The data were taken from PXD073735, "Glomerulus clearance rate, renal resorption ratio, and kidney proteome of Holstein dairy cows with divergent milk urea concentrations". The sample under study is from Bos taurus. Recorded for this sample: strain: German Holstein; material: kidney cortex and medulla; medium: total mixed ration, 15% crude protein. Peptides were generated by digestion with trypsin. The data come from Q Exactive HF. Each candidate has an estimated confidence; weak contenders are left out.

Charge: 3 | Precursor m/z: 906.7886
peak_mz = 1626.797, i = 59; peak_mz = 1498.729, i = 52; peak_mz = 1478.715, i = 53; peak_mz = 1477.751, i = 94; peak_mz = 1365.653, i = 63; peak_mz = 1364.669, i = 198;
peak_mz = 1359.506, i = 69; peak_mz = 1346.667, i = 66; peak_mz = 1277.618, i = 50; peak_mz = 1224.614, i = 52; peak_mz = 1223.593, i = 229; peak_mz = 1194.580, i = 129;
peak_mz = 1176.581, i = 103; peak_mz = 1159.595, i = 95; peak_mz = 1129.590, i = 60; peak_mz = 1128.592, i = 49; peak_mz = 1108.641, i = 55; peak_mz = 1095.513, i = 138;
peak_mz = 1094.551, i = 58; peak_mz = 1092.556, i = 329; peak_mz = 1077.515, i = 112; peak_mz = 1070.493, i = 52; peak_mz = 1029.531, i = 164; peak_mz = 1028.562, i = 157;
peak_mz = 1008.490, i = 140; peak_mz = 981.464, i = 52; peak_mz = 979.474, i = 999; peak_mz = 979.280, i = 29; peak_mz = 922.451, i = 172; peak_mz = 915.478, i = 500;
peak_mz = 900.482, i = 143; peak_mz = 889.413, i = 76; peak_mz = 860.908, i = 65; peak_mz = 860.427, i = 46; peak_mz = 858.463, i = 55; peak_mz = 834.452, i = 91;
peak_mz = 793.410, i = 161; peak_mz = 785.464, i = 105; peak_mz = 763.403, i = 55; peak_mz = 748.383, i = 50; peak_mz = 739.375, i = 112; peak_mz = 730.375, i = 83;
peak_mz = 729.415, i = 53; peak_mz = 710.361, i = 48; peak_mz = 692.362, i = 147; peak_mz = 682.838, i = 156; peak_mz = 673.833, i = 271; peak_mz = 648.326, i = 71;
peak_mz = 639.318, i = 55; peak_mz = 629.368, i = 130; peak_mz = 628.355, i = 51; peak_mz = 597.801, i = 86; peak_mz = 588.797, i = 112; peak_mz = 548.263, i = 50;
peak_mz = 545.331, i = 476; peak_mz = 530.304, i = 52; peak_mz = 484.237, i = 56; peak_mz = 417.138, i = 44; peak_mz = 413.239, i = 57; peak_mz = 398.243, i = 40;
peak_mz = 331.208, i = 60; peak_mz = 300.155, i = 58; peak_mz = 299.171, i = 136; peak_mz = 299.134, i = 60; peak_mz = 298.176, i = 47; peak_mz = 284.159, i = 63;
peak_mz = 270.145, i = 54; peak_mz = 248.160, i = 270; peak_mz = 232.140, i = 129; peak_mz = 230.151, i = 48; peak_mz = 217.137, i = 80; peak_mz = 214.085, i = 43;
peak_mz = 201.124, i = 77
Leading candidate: GLQVVEHAC[Propionamide]SVTSLMLGETM[Oxidation]PSITK
Confidence: 99%
Mods: propionamide on C9 and oxidation on M20
Elemental formula: C115H196N30O39S3
Theoretical neutral mass: 2717.3438 Da
Error: +0.1 ppm
Matched intensity: 70%
Taxon: Bos taurus
Precursor neutral mass: 2717.344 Da
Order not fixed by the main ion series: G1-Q3, V5-H7, S13-L14, P21-I23, T24-K25
Peak identities:
int(VT): 201.124
y2-H2O+: 230.151
y2+: 248.160
int(PSI): 298.176
b3+: 299.171
int(LGE): 300.155
b4+: 398.243
y5+: 545.331
b10++: 548.263
b11-H2O++: 588.797
b11++: 597.801
b12-H2O++: 639.318
b12++: 648.326
b13-H2O++: 682.838
y6+: 692.362
y7-CH4SO+: 729.415
b14-H2O++: 739.375
b14++: 748.383
b7+: 763.403
y7+: 793.410
b8+: 834.452
y9-CH4SO+: 915.478
y8+: 922.451
y9+: 979.474
b9+: 1008.490
y10-CH4SO+: 1028.562
b10-H2O+: 1077.515
y10+: 1092.556
b10+: 1095.513
y11-CH4SO+: 1159.595
b11-H2O+: 1176.581
b11+: 1194.580
y11+: 1223.593
b12-H2O+: 1277.618
b13-H2O+: 1364.669
b13-NH3+: 1365.653
b14-H2O+: 1477.751
b14-NH3+: 1478.715
b15+: 1626.797